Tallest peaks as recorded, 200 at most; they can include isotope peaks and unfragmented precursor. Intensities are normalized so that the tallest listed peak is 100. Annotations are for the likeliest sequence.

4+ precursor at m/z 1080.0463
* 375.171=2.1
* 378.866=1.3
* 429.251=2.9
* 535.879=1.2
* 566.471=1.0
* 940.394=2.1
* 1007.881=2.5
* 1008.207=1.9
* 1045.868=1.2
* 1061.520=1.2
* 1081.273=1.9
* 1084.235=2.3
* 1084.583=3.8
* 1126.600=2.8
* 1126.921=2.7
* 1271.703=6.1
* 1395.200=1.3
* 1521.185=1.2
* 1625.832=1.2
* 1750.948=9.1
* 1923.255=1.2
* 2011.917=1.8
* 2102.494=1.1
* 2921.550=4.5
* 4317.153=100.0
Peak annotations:
* 375.17 = b_4
* 429.25 = y_7^2
* 940.39 = b_8
* 1126.60 = y_31^3
* 1271.70 = y_11
* 1750.95 = y_16
* 2921.55 = y_27
* 4317.15 = prec
Proposed sequence: SGVMYEC[Carbamidomethyl]IKNDVPFVLAGSIRDDGPIPDVVTDVVEAQRR, low, 60%; or anything else, low, 40%
Precursor neutral mass: 4316.156 Da

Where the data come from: Biological source: Nitrososphaera viennensis EN76. Sample conditions: strain: EN76; material: cells; treatment: copper limitation (TETA chelator); time: 13 days; extract: TRIzol protein extract. Digestion was done with trypsin. For these measurements the instrument was Q Exactive Plus. Processing: isotope clusters collapsed and converted to charge 1; other peaks left as measured.